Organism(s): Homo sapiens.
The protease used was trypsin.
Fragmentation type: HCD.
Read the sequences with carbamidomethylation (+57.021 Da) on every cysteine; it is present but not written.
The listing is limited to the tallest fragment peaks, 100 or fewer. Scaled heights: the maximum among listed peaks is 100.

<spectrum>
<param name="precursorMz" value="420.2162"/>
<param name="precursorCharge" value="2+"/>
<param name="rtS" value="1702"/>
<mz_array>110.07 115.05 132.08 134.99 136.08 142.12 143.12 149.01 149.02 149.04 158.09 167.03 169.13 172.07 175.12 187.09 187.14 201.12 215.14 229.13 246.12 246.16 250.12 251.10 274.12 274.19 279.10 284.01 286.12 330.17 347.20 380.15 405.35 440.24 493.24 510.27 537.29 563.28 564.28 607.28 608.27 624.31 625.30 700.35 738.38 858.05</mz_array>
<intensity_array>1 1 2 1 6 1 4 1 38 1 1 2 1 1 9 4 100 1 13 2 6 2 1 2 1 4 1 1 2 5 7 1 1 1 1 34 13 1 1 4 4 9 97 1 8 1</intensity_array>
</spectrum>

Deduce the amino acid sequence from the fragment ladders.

The precursor, m/z 420.2162 with charge state 2+, has neutral mass 838.418 Da.

y ions read from the C-terminal end; the starting point is water plus a proton (19.018):
y1 175.12: +156.10 = R
y2 246.16: +71.04 = A
y3 347.20: +101.04 = T
y4 510.27: +163.07 = Y
y5 625.30: +115.03 = a gap consistent with D
y6 738.38: +113.08 = L/I
The gap from the last y ion to the whole peptide (MH+) is 101.05, which corresponds to T

What the steps support is TL[115.03]YTAR; they leave the rest open. L is written for L/I.

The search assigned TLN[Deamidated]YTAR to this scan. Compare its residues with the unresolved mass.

- N[Deamidated]: calculated 115.027, observed 115.03
Total: 838.418 Da calculated, 838.418 Da from the precursor.

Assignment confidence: very high
Peak annotations: {"imm Y": 136.08, "y1-NH3+": 158.09, "y1+": 175.12, "a2+": 187.14, "b2+": 215.14, "y2-NH3+": 229.13, "y2+": 246.16, "int. N[Deamidated]Y-CO": 251.10, "int. N[Deamidated]Y": 279.10, "y3+": 347.20, "int. N[Deamidated]YT": 380.15, "y4+": 510.27, "y5-H2O+": 607.28, "y5-NH3+": 608.27, "y5+": 625.30, "y6+": 738.38}